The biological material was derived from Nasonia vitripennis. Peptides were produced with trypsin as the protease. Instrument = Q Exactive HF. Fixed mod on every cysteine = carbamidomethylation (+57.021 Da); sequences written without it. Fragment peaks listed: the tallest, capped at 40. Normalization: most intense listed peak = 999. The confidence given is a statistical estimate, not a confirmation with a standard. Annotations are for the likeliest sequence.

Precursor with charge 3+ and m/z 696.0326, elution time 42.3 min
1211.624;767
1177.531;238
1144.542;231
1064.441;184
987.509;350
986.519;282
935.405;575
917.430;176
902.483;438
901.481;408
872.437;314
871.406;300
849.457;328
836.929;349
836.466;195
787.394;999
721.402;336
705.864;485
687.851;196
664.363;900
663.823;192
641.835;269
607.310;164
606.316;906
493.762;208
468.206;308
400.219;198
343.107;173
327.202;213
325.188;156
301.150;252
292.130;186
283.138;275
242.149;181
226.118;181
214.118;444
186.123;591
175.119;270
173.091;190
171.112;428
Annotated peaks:
175.119 y1+
721.402 y6+
849.457 y7+
986.519 y8+
493.762 y8++
1211.624 y10+
606.316 y10++
641.835 y11++
705.864 y13++
787.394 y14++
836.929 y15++
171.112 b2+
242.149 b3+
325.188 b4-H2O+
173.091 int AT
226.118 int PQ
292.130 int QY
301.150 int GATA
ID: IGATAVYGAAPQHQGQYVVR
Conf.: 99%
Molecular formula: C93H144N28O27
Theoretical neutral mass: 2085.0756 Da
Bonds covered: 11 of 19
Measured neutral mass: 2085.076 Da
Order taken from the database: I1-G2, T4-A5, G8-A9, P11-Q12, G15-V19